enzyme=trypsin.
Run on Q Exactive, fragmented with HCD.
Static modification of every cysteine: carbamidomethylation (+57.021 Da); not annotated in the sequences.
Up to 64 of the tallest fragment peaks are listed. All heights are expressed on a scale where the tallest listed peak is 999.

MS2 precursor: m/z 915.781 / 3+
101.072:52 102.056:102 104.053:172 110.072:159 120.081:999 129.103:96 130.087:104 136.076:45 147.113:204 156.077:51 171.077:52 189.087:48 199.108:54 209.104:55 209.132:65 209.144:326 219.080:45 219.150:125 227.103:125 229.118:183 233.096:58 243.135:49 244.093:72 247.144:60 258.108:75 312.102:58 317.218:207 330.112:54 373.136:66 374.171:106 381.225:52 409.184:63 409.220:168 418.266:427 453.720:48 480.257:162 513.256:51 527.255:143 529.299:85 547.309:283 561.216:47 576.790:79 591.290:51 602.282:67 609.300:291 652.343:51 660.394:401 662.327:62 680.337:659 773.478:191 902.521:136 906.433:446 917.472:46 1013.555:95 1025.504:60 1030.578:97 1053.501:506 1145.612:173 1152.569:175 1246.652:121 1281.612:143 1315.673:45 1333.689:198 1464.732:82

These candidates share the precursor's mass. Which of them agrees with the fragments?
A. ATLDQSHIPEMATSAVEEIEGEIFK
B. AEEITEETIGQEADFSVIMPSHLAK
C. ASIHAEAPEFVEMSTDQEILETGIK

C; ASIHAEAPEFVEMSTDQEILETGIK.

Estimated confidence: 0.99
Fragment ions: {"immonium Q": 101.072, "immonium E": 102.056, "immonium M": 104.053, "immonium H": 110.072, "immonium F": 120.081, "y1-H2O": 129.103, "y1-NH3": 130.087, "y1": 147.113, "ST-H2O internal": 171.077, "ST internal": 189.087, "PE-CO internal": 199.108, "HA internal": 209.104, "MS internal": 219.080, "FV-CO internal": 219.150, "PE internal": 227.103, "VE internal": 229.118, "EI internal": 243.135, "DQ internal": 244.093, "FV internal": 247.144, "QE internal": 258.108, "y3": 317.218, "DQE internal": 373.136, "PEF internal": 374.171, "a4": 381.225, "HAEA internal": 409.184, "b4": 409.220, "y4": 418.266, "b9 2+": 453.720, "b5": 480.257, "b10 2+": 527.255, "y5-H2O": 529.299, "y5": 547.309, "b11 2+": 576.790, "b6-H2O": 591.290, "PEFVE internal": 602.282, "b6": 609.300, "a7": 652.343, "y6": 660.394, "b7-H2O": 662.327, "b7": 680.337, "y7": 773.478, "y8": 902.521, "b9": 906.433, "y9-NH3": 1013.555, "a10": 1025.504, "y9": 1030.578, "b10": 1053.501, "y10": 1145.612, "b11": 1152.569, "y11": 1246.652, "b12": 1281.612, "y12-H2O": 1315.673, "y12": 1333.689, "y13": 1464.732}